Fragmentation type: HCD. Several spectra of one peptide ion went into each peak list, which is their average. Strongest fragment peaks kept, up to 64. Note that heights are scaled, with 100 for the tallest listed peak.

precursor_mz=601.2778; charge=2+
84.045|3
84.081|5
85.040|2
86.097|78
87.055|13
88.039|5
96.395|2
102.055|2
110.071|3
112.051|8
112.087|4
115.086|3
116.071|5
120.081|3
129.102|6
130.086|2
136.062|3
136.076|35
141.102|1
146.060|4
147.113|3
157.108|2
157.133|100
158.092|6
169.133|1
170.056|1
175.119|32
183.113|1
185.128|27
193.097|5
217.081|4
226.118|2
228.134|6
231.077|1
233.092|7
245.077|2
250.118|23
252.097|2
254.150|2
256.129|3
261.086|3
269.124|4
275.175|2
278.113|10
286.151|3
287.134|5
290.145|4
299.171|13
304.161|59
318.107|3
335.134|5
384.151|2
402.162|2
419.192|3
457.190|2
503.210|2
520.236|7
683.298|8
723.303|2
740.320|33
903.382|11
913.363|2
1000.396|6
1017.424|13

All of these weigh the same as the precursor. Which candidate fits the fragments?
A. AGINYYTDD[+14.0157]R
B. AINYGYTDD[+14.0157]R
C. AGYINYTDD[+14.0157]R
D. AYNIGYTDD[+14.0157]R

Candidate B, AINYGYTDD[+14.0157]R.

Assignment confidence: confident
Interpreted peaks: a2 at 157.133 | imm. L/I at 86.097 | y2 at 304.161 | imm. Y at 136.076 | y6 at 740.320 | y1 at 175.119 | b2 at 185.128 | int NY-CO at 250.118 | y8 at 1017.424 | b3 at 299.171 | imm. N at 87.055 | y7 at 903.382 | int NY at 278.113 | y5 at 683.298 | y4 at 520.236 | y1-NH3 at 158.092 | int IN at 228.134 | y8-NH3 at 1000.396 | int NYG at 335.134 | y2-NH3 at 287.134 | imm. D at 88.039 | imm. R-NH3 at 112.087 | int TD at 217.081 | y3 at 419.192 | y2-H2O at 286.151 | int YGY at 384.151 | y3-NH3 at 402.162 | int DD[+14.0157] at 245.077 | y4-NH3 at 503.210 | y1-H2O at 157.108